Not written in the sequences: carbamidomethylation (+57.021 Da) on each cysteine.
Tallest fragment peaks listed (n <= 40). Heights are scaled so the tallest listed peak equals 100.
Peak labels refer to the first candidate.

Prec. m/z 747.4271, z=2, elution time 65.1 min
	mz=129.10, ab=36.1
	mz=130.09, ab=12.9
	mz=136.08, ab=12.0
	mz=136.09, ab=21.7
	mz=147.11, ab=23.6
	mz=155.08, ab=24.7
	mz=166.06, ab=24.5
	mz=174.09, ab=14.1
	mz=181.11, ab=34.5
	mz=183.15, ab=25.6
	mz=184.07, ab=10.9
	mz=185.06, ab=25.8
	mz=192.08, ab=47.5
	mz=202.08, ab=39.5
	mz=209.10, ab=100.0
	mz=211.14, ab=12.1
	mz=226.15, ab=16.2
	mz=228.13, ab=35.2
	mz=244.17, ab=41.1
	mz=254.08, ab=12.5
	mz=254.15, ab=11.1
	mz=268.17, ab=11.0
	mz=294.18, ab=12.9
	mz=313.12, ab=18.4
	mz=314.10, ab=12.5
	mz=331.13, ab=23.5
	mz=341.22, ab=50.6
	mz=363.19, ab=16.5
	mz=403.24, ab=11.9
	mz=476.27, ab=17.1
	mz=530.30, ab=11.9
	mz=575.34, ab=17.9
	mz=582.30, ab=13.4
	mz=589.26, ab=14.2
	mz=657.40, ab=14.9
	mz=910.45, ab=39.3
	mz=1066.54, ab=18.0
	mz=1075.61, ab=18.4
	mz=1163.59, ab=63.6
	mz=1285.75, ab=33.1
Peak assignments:
129.10	y1-H2O
130.09	y1-NH3
136.08	Imm-Y
147.11	y1
181.11	a2
209.10	b2
226.15	y2-H2O
244.17	y2
268.17	int(PLG)
476.27	b5
530.30	int(PLGYV)
657.40	y7
1075.61	y11
1285.75	y13
Matches:
- AHPLGYVVGTALAPK	90%
Molecular formula: C70H112N18O18 | Theoretical neutral mass: 1492.8402 Da | Matched intensity: 38% | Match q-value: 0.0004 | Neutral mass: 1492.840 Da
Probable second peptide in the scan: NSEPGVGYDVLTDK/2 at m/z 747.36, with b2 202.08, b3 331.13, y3 363.19, y5 575.34, y8 910.45, y10 1066.54, y11 1163.59

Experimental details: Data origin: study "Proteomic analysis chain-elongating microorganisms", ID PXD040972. Proteins were cut into peptides with trypsin. Mass spectrometer: Q Exactive. Fragmentation method: HCD.